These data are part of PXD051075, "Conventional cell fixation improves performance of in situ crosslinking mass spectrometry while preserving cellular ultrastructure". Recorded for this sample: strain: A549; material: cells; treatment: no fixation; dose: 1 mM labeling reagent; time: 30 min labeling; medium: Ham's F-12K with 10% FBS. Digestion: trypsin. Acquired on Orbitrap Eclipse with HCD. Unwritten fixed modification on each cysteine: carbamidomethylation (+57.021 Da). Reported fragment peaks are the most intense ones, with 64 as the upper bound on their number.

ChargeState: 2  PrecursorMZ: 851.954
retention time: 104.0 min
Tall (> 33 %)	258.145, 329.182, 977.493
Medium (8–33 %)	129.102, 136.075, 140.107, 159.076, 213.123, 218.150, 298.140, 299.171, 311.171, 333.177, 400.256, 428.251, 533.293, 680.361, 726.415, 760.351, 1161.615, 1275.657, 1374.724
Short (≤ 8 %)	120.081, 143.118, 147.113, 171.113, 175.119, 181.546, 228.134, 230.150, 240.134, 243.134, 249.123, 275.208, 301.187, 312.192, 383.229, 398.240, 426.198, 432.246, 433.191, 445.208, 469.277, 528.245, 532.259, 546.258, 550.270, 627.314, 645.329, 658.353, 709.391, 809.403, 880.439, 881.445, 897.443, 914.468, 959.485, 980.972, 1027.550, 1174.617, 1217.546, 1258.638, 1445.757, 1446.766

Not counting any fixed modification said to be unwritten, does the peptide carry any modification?
Yes - propionylation on K7.

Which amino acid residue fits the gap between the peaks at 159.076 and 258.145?
Taking the difference yields 99.069, in agreement with valine (V), residue mass 99.068.

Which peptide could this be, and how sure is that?
#1 TGVAVNK(prop)PAEFTVDAK 90%

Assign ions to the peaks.
imm(F) = 120.081, y1-H2O = 129.102, VA-CO internal = 143.118, y1 = 147.113, b2 = 159.076, VA internal = 171.113, y2 = 218.150, GVA internal = 228.134, a3 = 230.150, b3-H2O = 240.134, FT internal = 249.123, b3 = 258.145, PAE internal = 298.140, NK(prop) internal = 299.171, a4 = 301.187, b4-H2O = 311.171, b4 = 329.182, y3 = 333.177, VNK(prop) internal = 398.240, a5 = 400.256, b5 = 428.251, y4 = 432.246, PAEF internal = 445.208, AVNK(prop) internal = 469.277, y5 = 533.293, PAEFT internal = 546.258, y6 = 680.361, b7-NH3 = 709.391, b7 = 726.415, y7 = 809.403, y8 = 880.439, y8 M+1 = 881.445, y9-H2O = 959.485, y9 = 977.493, y10 = 1161.615, y11-NH3 = 1258.638, y11 = 1275.657, y12 = 1374.724, y13 = 1445.757, y13 M+1 = 1446.766